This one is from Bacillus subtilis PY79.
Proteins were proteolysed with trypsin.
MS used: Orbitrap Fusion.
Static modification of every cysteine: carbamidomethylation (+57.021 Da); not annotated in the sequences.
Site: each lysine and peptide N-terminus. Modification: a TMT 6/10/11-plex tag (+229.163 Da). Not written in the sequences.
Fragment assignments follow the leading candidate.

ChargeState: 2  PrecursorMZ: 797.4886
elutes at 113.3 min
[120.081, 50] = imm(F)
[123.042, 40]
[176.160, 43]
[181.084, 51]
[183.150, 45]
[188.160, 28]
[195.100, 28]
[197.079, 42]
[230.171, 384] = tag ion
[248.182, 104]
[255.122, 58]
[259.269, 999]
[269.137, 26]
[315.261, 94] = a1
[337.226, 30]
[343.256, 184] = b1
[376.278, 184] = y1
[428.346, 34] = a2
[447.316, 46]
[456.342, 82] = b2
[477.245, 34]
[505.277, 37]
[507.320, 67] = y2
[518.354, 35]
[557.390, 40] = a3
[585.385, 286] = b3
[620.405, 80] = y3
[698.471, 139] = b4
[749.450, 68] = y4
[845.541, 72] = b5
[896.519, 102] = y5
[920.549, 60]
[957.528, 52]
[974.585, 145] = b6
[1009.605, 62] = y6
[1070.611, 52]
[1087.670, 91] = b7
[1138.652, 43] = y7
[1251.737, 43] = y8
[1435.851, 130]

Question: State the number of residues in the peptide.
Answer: Number of residues: 9.

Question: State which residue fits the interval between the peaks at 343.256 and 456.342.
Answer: The observed gap, 113.086, agrees with the residue mass of leucine or isoleucine (L/I), 113.084.

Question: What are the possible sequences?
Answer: LLEIFELMK
Probability: 99%
Next best: none

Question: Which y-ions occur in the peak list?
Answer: y1, y2, y3, y4, y5, y6, y7 and y8.

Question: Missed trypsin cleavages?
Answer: None present.